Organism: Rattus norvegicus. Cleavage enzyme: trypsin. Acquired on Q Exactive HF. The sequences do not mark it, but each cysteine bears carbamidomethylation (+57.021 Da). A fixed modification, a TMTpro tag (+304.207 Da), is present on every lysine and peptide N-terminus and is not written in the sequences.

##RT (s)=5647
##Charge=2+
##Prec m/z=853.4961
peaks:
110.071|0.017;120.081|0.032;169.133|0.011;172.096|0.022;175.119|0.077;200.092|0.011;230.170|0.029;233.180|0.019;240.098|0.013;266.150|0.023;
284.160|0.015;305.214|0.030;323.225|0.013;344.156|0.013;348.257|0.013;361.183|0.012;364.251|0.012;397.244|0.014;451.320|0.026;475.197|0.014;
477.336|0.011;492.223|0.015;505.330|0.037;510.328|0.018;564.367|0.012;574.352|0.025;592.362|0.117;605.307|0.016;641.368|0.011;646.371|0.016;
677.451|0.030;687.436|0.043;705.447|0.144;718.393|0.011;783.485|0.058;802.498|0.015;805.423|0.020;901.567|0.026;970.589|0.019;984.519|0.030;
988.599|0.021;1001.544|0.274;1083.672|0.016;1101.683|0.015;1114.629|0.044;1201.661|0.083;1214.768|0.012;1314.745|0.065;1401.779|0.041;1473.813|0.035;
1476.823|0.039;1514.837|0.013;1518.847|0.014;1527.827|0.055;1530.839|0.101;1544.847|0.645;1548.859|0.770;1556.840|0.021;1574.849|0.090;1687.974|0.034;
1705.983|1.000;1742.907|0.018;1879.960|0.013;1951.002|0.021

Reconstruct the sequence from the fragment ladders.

The precursor ion (m/z 853.4961, charge 2+) has a neutral mass of 1704.978 Da.

y-ion ladder, read starting at the C-terminus, from H2O plus a proton (19.018):
y1 175.119: +156.101 = R
y? 361.183: +186.064 = a gap that could be W, or A + D, or E + G
y? 492.223: +131.040 = M
y? 605.307: +113.084 = L/I
y? 718.393: +113.086 = L/I
y? 805.423: +87.030 = S
y? 1001.544: +196.121 = a gap that could be P + V
y? 1114.629: +113.085 = L/I
y? 1201.661: +87.032 = S
y? 1314.745: +113.084 = L/I
How far from the last y ion to MH+? 391.24 = S with the terminal +304.21

Reading the b ions from the N-terminus, with a proton (1.007) as the start:
b2 505.330: +504.323 = a gap that could be L/I + S, or T + V, after taking off the terminal +304.21
b3 592.362: +87.032 = S
b4 705.447: +113.085 = L/I
b5 802.498: +97.051 = P
b6 901.567: +99.069 = V
b7 988.599: +87.032 = S
b8 1101.683: +113.084 = L/I
b9 1214.768: +113.085 = L/I

The steps fix SLSLPVSLLM<gap 186.064>R, where a mass stands for residues that they leave open. Each L may be isoleucine.

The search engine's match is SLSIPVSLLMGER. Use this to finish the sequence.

GE accounts for the 186.064 gap (calc. 186.064).
Total: 1704.977 Da calculated, 1704.978 Da from the precursor.

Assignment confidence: 0.99
Peaks accounted for: 175.119 = y1+, 266.150 = internal PVS-H2O, 284.160 = internal PVS, 305.214 = whole tag, 344.156 = y3-NH3+, 361.183 = y3+, 364.251 = a1+, 397.244 = internal SIPV, 475.197 = y4-NH3+, 477.336 = a2+, 492.223 = y4+, 505.330 = b2+, 510.328 = internal PVSLL, 564.367 = a3+, 574.352 = b3-H2O+, 592.362 = b3+, 605.307 = y5+, 641.368 = internal PVSLLM, 677.451 = a4+, 687.436 = b4-H2O+, 705.447 = b4+, 718.393 = y6+, 802.498 = b5+, 805.423 = y7+, 901.567 = b6+, 970.589 = b7-H2O+, 984.519 = y9-NH3+, 988.599 = b7+, 1001.544 = y9+, 1083.672 = b8-H2O+, 1101.683 = b8+, 1114.629 = y10+, 1201.661 = y11+, 1214.768 = b9+, 1314.745 = y12+, 1705.983 = prec+